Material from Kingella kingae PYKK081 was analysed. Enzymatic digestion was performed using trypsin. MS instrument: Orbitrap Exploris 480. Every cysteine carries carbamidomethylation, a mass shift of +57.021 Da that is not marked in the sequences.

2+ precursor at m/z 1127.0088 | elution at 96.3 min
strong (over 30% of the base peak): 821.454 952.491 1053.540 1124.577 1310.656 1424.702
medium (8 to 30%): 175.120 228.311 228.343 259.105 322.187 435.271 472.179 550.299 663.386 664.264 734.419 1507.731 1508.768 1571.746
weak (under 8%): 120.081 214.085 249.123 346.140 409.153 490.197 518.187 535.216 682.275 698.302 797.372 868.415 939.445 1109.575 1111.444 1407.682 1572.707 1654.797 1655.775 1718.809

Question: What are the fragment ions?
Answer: imm. F 120.081, y1 175.120, a2 249.123, b2-H2O 259.105, y2 322.187, b3-H2O 346.140, int NFM(ox) 409.153, y3 435.271, b5-NH3 518.187, b5 535.216, y4 550.299, y5 663.386, y6 734.419, y7 821.454, y8 952.491, y9 1053.540, b9-H2O 1111.444, y10 1124.577, y11 1310.656, y12-NH3 1407.682, y12 1424.702, y13-CH4SO 1507.731, y13 1571.746, y14-CH4SO 1654.797, y14 1718.809

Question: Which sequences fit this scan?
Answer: EFSGNFM(ox)NWATMSAIDIFR (0.99)

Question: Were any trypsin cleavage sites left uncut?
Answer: None were missed.

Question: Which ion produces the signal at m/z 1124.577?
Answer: It is y10 at m/z 1124.577: the last 10 residues (ATMSAIDIFR), charge 1+.

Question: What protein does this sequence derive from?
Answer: PilC2 (pilC2, B6SE68), residues 233 to 251 (other genes whose proteins hold it: 1).